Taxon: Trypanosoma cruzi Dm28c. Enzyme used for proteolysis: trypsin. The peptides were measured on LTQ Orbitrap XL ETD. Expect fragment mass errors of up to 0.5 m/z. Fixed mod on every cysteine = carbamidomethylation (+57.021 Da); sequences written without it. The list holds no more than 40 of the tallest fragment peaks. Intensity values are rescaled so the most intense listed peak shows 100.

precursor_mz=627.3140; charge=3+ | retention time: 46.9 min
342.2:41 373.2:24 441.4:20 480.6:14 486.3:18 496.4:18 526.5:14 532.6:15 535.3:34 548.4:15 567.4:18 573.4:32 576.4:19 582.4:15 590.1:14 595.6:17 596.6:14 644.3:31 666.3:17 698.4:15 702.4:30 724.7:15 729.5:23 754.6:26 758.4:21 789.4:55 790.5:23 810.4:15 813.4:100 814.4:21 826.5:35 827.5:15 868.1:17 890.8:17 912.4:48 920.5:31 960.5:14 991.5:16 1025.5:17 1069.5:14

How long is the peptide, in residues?
Its length is 17 residues.

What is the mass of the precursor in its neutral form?
Using (m/z − 1.00728) × 3, the mass is 1878.920 Da.

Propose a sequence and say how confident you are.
{"VGKFPTVCAMSESLPEK": "very high"}

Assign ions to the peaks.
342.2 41 unknown
373.2 24 y3
441.4 20 unknown
480.6 14 b9^2
486.3 18 y4
496.4 18 y9^2
526.5 14 unknown
532.6 15 unknown
535.3 34 unknown
548.4 15 unknown
567.4 18 y10-H2O^2
573.4 32 y5
576.4 19 y10^2
582.4 15 unknown
590.1 14 b11^2
595.6 17 unknown
596.6 14 unknown
644.3 31 unknown
666.3 17 unknown
698.4 15 unknown
702.4 30 y6
724.7 15 y13^2
729.5 23 b7
754.6 26 b14^2
758.4 21 unknown
789.4 55 y7
790.5 23 y7 M+1
810.4 15 unknown
813.4 100 unknown
814.4 21 unknown
826.5 35 unknown
827.5 15 unknown
868.1 17 unknown
890.8 17 y16^2
912.4 48 unknown
920.5 31 y8
960.5 14 b9
991.5 16 y9
1025.5 17 unknown
1069.5 14 unknown

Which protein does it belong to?
Ribosomal protein (ECC02_006327, A0A7J6Y3D2), residues 193 to 209 (other genes whose proteins hold it: 3).